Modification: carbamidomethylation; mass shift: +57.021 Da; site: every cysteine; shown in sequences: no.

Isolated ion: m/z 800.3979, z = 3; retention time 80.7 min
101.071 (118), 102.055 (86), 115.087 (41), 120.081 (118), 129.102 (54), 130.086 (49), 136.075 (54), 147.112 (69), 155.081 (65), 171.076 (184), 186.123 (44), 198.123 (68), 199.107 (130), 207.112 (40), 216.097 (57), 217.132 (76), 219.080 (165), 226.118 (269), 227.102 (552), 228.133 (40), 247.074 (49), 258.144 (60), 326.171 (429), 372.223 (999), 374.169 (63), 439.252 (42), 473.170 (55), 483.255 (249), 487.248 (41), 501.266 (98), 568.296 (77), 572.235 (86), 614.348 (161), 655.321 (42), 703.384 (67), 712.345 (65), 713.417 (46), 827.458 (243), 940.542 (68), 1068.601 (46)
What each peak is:
immonium Q	101.071
immonium E	102.055
immonium F	120.081
y1-18	129.102
y1-17	130.086
y1	147.112
int(GP)	155.081
int(PQ-28)	198.123
int(PE-28)	199.107
a2	219.080
int(PQ)	226.118
int(PE)	227.102
int(LN)	228.133
b2	247.074
y2-17	258.144
int(PEV)	326.171
y3	372.223
int(PFE)	374.169
int(PEVL)	439.252
b4	473.170
y4-18	483.255
y4	501.266
int(PEVLE)	568.296
b5	572.235
y5	614.348
y6	713.417
y7	827.458
y8	940.542
y9	1068.601
Peptide call: DMPEVLESGPFEQLNVLEPQK (very strong)
Theoretical neutral mass: 2398.1726 Da | Mass error: -0.3 ppm | Share of listed intensity explained: 86% | Bonds covered: 11 of 20 | Protein match: NAD-dependent epimerase/dehydratase domain-containing protein (HMPREF9195_00877, A0AA87NRU9) | Residues: 39-59 | Observed mass: 2398.172 Da | Order taken from the database: D1-M2, P3-E4, L6-E12, P19-Q20

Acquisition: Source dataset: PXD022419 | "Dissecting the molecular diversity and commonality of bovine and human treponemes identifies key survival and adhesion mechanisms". Sample conditions: material: cell pellet. Digestion: trypsin. Instrument = Q Exactive.